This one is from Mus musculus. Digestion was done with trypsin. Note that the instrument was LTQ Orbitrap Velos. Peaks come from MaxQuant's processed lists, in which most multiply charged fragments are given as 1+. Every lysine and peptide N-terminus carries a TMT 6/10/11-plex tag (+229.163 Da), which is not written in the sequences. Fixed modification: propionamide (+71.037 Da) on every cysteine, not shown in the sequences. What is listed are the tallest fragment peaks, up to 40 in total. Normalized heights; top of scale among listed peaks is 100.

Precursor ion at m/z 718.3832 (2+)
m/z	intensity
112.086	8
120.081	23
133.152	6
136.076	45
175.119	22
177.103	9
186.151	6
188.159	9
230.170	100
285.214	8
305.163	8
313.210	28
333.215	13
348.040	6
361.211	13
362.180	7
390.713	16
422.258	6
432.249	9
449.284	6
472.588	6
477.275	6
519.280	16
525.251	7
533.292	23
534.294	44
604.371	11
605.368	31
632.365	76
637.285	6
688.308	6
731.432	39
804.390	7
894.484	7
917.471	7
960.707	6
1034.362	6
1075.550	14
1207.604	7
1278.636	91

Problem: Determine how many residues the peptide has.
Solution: Its length is 10 residues.

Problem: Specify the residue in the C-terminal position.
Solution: Arginine (R).

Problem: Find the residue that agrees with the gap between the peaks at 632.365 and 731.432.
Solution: The gap is 99.067, which matches valine (V), residue mass 99.068.

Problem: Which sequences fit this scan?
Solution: MASLVYYGFR (0.99)

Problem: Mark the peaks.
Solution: y1 at 175.119, y9 at 1075.550, b1 at 361.211, b2 at 432.249, b3 at 519.280, b4 at 632.365, b5 at 731.432, y2-NH3 at 305.163, y3-NH3 at 362.180, y4-NH3 at 525.251, y5-NH3 at 688.308, a1 at 333.215, a4 at 604.371, imm. R-NH3 at 112.086, imm. F at 120.081, imm. Y at 136.076, whole tag at 230.170